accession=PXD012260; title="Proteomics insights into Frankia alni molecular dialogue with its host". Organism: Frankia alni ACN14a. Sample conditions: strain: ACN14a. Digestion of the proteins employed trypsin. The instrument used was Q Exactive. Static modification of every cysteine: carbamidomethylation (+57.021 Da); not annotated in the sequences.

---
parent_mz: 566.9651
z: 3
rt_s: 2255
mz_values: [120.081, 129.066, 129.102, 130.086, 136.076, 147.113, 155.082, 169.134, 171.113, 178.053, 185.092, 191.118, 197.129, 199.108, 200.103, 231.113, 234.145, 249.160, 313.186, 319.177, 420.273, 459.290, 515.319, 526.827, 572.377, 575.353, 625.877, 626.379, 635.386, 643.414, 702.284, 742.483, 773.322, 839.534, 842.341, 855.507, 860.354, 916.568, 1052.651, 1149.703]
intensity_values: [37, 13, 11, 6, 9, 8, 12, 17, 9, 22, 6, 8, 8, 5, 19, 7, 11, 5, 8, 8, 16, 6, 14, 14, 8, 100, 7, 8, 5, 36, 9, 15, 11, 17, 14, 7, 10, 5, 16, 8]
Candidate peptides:
  TAGHGDYASPVALQLAK (almost certain)
Error: -0.1 ppm
Matched intensity: 35%
Cleavages seen: 8 of 16
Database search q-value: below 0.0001
Source protein: Arginine--tRNA ligase (argS, Q0RD93)
Location: 38-54
Species: Frankia alni
Order not shown by the fragments: T1-Y7, Q14-A16
Peak annotations: y1 (147.113), y4 (459.290), y5 (572.377), y6 (643.414), y7 (742.483), y8 (839.534), y8++ (420.273), b7 (702.284), b8 (773.322), b9 (860.354), y1-H2O (129.102), y1-NH3 (130.086), b2-H2O (155.082), b9-H2O (842.341), ALQ internal (313.186), imm Y (136.076)
Further peaks fit a co-eluting peptide: AGAFTTPPAQLKPALSK (3+, m/z 566.66): b2 (129.066), b3 (200.103), y2 (234.145), y5 (515.319), y10 (1052.651), y11 (1149.703)